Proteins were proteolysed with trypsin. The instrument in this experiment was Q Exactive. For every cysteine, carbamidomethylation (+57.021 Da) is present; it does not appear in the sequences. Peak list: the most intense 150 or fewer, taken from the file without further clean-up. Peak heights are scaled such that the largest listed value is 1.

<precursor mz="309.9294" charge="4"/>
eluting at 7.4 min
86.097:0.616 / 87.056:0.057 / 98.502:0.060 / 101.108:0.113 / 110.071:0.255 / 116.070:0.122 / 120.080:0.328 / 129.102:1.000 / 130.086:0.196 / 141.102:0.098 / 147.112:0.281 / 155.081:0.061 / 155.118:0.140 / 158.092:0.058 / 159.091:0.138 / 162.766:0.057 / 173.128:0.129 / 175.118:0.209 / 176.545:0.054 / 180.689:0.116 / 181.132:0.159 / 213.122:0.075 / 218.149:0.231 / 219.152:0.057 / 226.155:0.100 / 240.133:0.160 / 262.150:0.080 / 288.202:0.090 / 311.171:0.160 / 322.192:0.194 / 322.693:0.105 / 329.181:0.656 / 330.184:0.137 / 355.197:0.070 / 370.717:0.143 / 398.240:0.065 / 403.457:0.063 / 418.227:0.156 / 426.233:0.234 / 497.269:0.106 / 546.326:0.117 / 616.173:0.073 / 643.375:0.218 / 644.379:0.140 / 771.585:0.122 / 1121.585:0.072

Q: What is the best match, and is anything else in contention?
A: KEAPAPPKAEAK - 99%

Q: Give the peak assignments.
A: 129.102 (y1-H2O); 329.181 (b3); 147.112 (y1); 426.233 (b4); 218.149 (y2); 643.375 (y6); 130.086 (y1-NH3); 322.192 (y6^2); 240.133 (b2-H2O); 418.227 (y4); 370.717 (y7^2); 644.379 (y6 isotope); 330.184 (b3 isotope); 546.326 (y5); 101.108 (a1); 497.269 (b5); 322.693 (y6^2 isotope); 398.240 (a4); 219.152 (y2 isotope)

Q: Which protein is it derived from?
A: Large ribosomal subunit protein uL23 (Rpl23a, P62751), residues 7 to 18.

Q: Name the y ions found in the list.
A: y1, y2, y4, y5, y6 and y7.

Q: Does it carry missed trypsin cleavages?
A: Uncut after K1 and K8; total 2.

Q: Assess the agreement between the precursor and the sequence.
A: Since the calculated m/z is 309.9291, the error works out to +0.9 ppm.